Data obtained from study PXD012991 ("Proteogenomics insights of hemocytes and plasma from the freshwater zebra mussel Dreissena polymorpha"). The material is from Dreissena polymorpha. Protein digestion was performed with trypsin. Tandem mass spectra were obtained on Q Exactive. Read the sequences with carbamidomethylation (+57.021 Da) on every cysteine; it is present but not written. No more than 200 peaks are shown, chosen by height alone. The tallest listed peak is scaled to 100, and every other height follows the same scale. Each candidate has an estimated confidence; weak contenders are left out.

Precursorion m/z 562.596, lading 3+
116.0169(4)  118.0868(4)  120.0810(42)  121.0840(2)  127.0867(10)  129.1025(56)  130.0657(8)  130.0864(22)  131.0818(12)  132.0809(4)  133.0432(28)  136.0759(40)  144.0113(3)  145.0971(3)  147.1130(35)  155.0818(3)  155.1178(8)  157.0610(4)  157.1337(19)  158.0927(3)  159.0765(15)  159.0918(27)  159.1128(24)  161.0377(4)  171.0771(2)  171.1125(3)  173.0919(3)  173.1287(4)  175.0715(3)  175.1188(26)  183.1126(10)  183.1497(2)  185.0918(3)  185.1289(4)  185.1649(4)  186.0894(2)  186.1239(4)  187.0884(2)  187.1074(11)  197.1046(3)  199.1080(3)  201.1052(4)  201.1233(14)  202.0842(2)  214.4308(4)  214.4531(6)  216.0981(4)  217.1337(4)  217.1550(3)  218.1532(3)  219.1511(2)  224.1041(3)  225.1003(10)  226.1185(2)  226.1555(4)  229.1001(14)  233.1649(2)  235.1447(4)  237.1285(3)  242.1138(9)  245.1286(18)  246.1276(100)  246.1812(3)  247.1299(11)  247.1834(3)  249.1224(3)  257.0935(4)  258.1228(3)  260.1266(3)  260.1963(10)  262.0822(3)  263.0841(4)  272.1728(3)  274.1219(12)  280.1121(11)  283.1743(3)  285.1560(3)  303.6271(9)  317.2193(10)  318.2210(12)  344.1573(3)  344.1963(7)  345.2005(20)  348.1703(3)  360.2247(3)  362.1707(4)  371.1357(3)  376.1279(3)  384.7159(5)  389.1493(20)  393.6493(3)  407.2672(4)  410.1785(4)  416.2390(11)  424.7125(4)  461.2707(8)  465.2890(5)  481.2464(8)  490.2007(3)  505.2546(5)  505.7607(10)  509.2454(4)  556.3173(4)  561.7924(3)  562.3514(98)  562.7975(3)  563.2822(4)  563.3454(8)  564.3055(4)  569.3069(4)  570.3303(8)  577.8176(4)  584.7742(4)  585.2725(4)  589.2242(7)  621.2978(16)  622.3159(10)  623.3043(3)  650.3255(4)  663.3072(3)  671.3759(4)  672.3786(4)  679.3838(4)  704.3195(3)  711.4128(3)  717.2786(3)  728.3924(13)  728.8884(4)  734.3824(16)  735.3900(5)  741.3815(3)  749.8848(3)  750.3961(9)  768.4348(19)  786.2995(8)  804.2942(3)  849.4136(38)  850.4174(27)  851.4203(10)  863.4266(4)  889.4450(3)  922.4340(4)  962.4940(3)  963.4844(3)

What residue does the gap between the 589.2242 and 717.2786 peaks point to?
The interval measures 128.0544 and matches glutamine (Q), residue mass 128.0586.

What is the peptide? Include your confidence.
CFSHGQSNPTYFIK (0.99)

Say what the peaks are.
147.1130 y1, 260.1963 y2, 407.2672 y3, 570.3303 y4, 671.3759 y5, 768.4348 y6, 384.7159 y6++, 589.2242 b5, 717.2786 b6, 804.2942 b7, 129.1025 y1-H2O, 130.0864 y1-NH3, 786.2995 b7-H2O, 393.6493 b7-H2O++, 133.0432 a1, 280.1121 a2, 362.1707 PTY internal, 410.1785 SHGQ internal, 120.0810 immonium F, 136.0759 immonium Y, 121.0840 immonium F isotope

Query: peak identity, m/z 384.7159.
That peak, m/z 384.7159, is y6++: the last 6 residues (PTYFIK), charge 2+.

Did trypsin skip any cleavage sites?
Zero missed sites.

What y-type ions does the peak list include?
y1, y2, y3, y4, y5 and y6.

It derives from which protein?
Aminoglycoside phosphotransferase domain-containing protein (DPMN_187918, A0A9D4DQD2), residues 288 to 301.